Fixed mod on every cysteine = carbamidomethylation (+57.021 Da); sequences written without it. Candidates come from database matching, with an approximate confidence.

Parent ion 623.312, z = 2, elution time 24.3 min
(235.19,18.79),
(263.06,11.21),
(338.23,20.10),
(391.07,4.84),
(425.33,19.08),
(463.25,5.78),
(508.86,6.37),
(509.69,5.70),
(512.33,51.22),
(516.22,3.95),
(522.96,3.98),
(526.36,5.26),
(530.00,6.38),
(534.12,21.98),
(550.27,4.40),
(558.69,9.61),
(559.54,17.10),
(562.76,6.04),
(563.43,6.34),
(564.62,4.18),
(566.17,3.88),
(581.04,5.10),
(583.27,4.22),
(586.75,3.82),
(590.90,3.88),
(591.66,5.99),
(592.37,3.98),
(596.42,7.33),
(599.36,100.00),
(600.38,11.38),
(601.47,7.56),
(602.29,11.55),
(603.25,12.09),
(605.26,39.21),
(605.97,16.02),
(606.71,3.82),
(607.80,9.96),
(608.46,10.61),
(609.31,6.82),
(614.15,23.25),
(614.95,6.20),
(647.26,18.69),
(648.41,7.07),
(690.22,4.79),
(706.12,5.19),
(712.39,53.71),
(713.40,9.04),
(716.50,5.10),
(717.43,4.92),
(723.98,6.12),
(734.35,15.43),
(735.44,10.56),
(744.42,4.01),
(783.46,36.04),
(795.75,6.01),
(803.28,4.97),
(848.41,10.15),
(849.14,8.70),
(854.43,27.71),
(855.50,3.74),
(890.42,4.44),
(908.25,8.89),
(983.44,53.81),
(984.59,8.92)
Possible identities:
1. YVEAALSSSYR	0.99
Mods: none | Explained intensity: 64% | Bond coverage: 8 of 10 | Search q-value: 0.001 | Source protein: Metal binding protein (Tb11.52.0013, Q382P1) | Position in protein: 132-142 | Organism: Trypanosoma brucei | Neutral mass: 1244.609 Da
Interpreted peaks: 599.36 y5; 983.44 y9; 712.39 y6; 512.33 y4; 783.46 y7; 854.43 y8; 614.15 parent-H2O 2+; 534.12 b5; 338.23 y2; 425.33 y3; 235.19 a2; 647.26 b6; 734.35 b7; 600.38 y5 isotope; 263.06 b2; 713.40 y6 isotope; 984.59 y9 isotope; 908.25 b9; 648.41 b6 isotope; 463.25 b4; 716.50 b7-H2O; 803.28 b8-H2O; 890.42 b9-H2O; 516.22 b5-H2O; 855.50 y8 isotope

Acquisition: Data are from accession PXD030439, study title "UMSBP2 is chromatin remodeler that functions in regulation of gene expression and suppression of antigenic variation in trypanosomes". This sample is of Trypanosoma brucei origin. Sample details: material: cell lysate; treatment: affinity pull-down with TbUMSBP2 bait; extract: high-salt eluate, SDS-PAGE gel band, tryptic digest. The protease here was trypsin. Setup: LTQ Orbitrap, CID. MS2 resolution: low (0.5 m/z tolerance).